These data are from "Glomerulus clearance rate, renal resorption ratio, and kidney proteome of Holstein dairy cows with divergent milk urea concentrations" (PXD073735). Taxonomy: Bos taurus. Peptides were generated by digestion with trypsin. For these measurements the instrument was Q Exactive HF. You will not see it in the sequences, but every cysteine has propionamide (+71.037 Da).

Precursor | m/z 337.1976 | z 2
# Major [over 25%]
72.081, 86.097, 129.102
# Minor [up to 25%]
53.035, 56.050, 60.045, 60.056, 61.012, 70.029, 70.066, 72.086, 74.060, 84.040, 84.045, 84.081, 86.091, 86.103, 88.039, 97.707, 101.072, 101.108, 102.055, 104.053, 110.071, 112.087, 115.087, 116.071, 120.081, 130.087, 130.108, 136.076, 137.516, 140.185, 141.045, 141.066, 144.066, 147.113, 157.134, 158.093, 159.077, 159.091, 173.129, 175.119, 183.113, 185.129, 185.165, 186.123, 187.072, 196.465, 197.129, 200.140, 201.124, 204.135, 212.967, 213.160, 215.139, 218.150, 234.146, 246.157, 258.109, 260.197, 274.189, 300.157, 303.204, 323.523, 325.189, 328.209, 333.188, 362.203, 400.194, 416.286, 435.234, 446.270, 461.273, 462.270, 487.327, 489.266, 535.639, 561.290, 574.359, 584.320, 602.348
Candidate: ADALVGK
P(correct): 99%
Modified residues: none | Theoretical neutral mass: 672.3806 Da | Error: +0.0 ppm | Intensity explained: 46% | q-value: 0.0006 | Protein: Complement C3 (C3, Q2UVX4) | Observed mass: 672.381 Da
Ions assigned:
* 147.113 = y1
* 204.135 = y2
* 303.204 = y3
* 416.286 = y4
* 487.327 = y5
* 602.348 = y6
* 187.072 = b2
* 258.109 = b3
* 129.102 = y1-H2O
* 130.087 = y1-NH3
* 186.123 = y2-H2O
* 159.077 = a2
* 300.157 = int. DAL
* 72.081 = imm(V)
* 84.081 = imm(K-NH3)
* 86.097 = imm(L/I)
* 88.039 = imm(D)
* 101.108 = imm(K)
* 130.108 = y1-H2O 13C